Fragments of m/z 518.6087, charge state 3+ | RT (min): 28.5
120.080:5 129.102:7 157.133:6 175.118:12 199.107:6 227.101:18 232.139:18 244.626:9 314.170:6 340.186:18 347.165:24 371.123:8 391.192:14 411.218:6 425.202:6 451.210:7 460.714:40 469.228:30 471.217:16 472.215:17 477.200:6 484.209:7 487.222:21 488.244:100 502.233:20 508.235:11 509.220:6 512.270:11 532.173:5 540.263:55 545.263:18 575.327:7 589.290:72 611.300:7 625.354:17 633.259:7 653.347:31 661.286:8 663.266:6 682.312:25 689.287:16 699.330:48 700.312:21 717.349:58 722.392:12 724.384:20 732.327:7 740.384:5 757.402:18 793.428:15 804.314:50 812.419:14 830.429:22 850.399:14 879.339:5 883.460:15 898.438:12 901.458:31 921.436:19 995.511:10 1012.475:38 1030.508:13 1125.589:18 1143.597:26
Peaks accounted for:
175.118,y1 +R
391.192,y3 +SE
488.244,y4 +P
244.626,y4(2+)
589.290,y5 +T
717.349,y6 +Q
830.429,y7 +L
1030.508,y9 +EA
1143.597,y10 +L
411.218,b4
653.347,b6 +LE
724.384,b7 +A
471.217,y4-17
699.330,y6-18
812.419,y7-18
883.460,y8-18
1125.589,y10-18
157.133,a2
625.354,a6
199.107,int. TP
227.101,int. PE
314.170,int. LEA
340.186,int. PEL
469.228,int. PELE
540.263,int. PELEA
Candidate peptides:
  IAPELEALQTPSER: 99%
Matched intensity: 53%
Bonds covered: 9 of 13
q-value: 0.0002
Protein match: Cytochrome b-c1 complex subunit 7 (PPAR00522_LOCUS2184, A0A6U0U149)
Order not shown by the fragments: I1-E4, S12-E13

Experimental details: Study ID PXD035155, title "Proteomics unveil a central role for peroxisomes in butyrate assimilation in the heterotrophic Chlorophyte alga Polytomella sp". The origin of the sample is Polytomella sp. SAG 198.80. Recorded for this sample: strain: SAG 198.80; material: cells; medium: HBP medium with butyrate (1 gC/L); time: exponential growth phase. Peptides were generated by digestion with trypsin. What were the spectra measured on? Q Exactive HF.